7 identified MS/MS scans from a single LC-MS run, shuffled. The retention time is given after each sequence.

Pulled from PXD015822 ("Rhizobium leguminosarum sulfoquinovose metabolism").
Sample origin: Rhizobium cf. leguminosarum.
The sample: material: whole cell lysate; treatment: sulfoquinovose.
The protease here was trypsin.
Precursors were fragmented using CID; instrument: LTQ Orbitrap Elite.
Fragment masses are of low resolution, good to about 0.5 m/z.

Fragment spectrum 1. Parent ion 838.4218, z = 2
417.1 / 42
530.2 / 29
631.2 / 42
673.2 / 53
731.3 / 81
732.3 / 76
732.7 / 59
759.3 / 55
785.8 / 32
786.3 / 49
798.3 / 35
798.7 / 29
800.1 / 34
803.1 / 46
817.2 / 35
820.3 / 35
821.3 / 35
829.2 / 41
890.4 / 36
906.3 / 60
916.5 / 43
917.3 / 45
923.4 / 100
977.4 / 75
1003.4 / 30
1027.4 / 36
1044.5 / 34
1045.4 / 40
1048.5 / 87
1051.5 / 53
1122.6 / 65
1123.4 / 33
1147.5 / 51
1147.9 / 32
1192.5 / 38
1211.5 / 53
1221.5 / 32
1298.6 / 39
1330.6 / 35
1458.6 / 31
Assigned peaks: y5 (417.1); y6 (530.2); y7 (631.2); y14^2+ (731.3); y8 (759.3); precursor-18^2+ (829.2); y9 (906.3); b8 (917.3); y10 (977.4); b9-18 (1027.4); b9 (1045.4); y11 (1048.5); y12 (1211.5); y13 (1298.6); b12 (1330.6); b14 (1458.6)
Suggested sequence: TLYSYAAM[Oxidation]QTIAGAAK (99%)
Eluted at 72.7 min

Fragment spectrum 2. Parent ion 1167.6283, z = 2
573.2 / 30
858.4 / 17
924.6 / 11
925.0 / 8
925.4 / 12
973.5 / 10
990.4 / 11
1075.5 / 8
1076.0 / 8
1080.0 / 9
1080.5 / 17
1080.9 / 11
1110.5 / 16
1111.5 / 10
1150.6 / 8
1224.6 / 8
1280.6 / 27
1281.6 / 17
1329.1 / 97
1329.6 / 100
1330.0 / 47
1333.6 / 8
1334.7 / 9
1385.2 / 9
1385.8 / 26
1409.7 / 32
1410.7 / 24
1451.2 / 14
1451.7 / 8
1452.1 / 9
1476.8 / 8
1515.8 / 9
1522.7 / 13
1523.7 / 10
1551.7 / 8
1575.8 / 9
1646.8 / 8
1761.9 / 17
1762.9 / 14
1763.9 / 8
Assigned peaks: y5 (573.2); y8 (858.4); b9 (925.4); y9 (973.5); y18^2+ (990.4); y20^2+ (1075.5); y10 (1110.5); y10 isotope (1111.5); b11-17 (1150.6); b12 (1224.6); y12 (1280.6); y12 isotope (1281.6); a13 (1333.6); y13 (1409.7); y13 isotope (1410.7); b14 (1476.8); y14 (1522.7); y14 isotope (1523.7); b15 (1575.8); b16 (1646.8); b17 (1761.9); b17 isotope (1762.9)
Suggested sequence: IAGIDQTLIELGHDVADLGDLR (90%)
Eluted at 111.6 min

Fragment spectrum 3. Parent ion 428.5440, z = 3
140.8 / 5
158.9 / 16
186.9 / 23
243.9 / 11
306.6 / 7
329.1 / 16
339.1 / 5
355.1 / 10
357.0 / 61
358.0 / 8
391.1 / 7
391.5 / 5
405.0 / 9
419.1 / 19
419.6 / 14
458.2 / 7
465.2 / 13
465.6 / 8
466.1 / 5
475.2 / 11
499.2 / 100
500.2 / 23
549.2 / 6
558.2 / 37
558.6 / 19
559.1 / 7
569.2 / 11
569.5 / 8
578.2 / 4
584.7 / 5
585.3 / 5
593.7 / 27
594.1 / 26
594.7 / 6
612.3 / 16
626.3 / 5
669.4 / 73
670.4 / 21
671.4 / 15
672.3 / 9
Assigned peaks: imm W (158.9); b5^2+ (243.9); y5^2+ (306.6); b4 (355.1); b7^2+ (405.0); y7^2+ (465.2); y4 (475.2); y9-18^2+ (549.2); y9^2+ (558.2); b10^2+ (569.2); y10^2+ (593.7); y5 (612.3)
Suggested sequence: PAADMWHSLQK (99%)
Eluted at 37.5 min

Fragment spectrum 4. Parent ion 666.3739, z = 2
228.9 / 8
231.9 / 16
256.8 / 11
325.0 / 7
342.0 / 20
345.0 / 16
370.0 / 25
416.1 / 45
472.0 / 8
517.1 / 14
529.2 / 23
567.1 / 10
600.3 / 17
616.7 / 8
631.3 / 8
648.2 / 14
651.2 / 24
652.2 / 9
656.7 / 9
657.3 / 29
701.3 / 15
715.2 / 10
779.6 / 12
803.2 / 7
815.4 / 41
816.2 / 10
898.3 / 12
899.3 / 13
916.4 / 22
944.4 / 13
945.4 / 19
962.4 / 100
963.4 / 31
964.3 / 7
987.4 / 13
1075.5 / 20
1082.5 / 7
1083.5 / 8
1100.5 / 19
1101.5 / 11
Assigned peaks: a4 (228.9); y2 (231.9); b4 (256.8); a5 (342.0); y3 (345.0); b5 (370.0); y4 (416.1); b6 (517.1); y5 (529.2); y6 (600.3); b7 (631.3); precursor-18^2+ (657.3); y7 (701.3); b8-17 (715.2); b9 (803.2); y8 (815.4); y8 isotope (816.2); b10-18 (898.3); b10-17 (899.3); b10 (916.4); y9-18 (944.4); y9-17 (945.4); y9 (962.4); y9 isotope (963.4); b11 (987.4); y10 (1075.5); b12-18 (1082.5); b12-17 (1083.5); b12 (1100.5); b12 isotope (1101.5)
Suggested sequence: AGGAIFNTAIALGR (99%)
Eluted at 73.5 min

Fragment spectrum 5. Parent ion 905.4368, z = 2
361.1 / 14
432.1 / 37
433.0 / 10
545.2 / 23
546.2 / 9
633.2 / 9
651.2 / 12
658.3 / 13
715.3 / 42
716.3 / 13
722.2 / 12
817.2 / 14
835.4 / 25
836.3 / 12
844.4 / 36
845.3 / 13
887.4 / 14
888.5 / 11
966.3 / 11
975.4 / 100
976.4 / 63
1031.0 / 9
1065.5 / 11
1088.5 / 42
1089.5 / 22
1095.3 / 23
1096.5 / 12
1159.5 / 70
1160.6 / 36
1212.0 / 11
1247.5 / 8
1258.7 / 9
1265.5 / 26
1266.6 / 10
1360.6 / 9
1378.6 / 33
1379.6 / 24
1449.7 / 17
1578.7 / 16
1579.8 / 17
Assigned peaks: y3 (361.1); y4 (432.1); y4 isotope (433.0); y5 (545.2); y5 isotope (546.2); b6-18 (633.2); b6 (651.2); y6 (658.3); y7 (715.3); y7 isotope (716.3); b7 (722.2); b8-18 (817.2); b8 (835.4); b8 isotope (836.3); y8 (844.4); y8 isotope (845.3); b9 (966.3); y9 (975.4); y9 isotope (976.4); y10 (1088.5); y10 isotope (1089.5); b10 (1095.3); y11 (1159.5); y11 isotope (1160.6); b12-18 (1247.5); y12 (1258.7); b12 (1265.5); b12 isotope (1266.6); b13-18 (1360.6); b13 (1378.6); b13 isotope (1379.6); b14 (1449.7); b15 (1578.7); b15 isotope (1579.8)
Suggested sequence: AYDDSVAIMEGLIAEGR (99%)
Eluted at 101.1 min

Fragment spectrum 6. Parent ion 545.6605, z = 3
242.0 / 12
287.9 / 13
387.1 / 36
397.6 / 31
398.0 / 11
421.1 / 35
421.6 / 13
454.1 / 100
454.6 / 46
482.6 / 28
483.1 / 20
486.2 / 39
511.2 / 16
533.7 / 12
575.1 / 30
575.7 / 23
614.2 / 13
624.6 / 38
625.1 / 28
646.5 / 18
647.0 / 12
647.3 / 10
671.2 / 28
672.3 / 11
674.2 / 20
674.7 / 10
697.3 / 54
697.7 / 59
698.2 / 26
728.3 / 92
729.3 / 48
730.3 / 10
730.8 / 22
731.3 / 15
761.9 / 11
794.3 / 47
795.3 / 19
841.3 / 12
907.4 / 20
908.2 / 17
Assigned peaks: b2 (242.0); y2 (287.9); y3 (387.1); b7^2+ (397.6); y8^2+ (421.1); b8^2+ (454.1); b9^2+ (482.6); y4 (486.2); b10^2+ (511.2); b11^2+ (575.1); y5 (614.2); b12^2+ (624.6); y6 (671.2); y6 isotope (672.3); b13^2+ (674.2); y13^2+ (697.7); y7 (728.3); y7 isotope (729.3); b14^2+ (730.8); y14^2+ (761.9); b7 (794.3); b7 isotope (795.3); y8 (841.3); b8 (907.4)
Suggested sequence: IQERPVAIGGQVVIR (99%)
Eluted at 46.1 min

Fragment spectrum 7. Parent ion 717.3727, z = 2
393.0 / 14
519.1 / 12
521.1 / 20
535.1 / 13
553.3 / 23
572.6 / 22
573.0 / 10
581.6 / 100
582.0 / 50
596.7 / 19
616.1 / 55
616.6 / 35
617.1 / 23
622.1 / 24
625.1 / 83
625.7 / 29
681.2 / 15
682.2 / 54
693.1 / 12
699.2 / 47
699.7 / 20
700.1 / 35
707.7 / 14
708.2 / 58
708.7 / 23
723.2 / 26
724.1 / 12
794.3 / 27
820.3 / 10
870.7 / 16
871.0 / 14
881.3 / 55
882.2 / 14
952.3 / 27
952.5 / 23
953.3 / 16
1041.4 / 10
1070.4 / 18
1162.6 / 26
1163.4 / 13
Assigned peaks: y3 (393.0); y5 (521.1); b6-18 (535.1); b6 (553.3); y12^2+ (581.6); y6 (622.1); y13^2+ (625.1); precursor-18^2+ (708.2); y7 (723.2); y7 isotope (724.1); y8 (794.3); y9 (881.3); y9 isotope (882.2); y10 (952.3); b12 (1041.4); y12 (1162.6); y12 isotope (1163.4)
Suggested sequence: LASPLASATTGASMR (99%)
Eluted at 48.3 min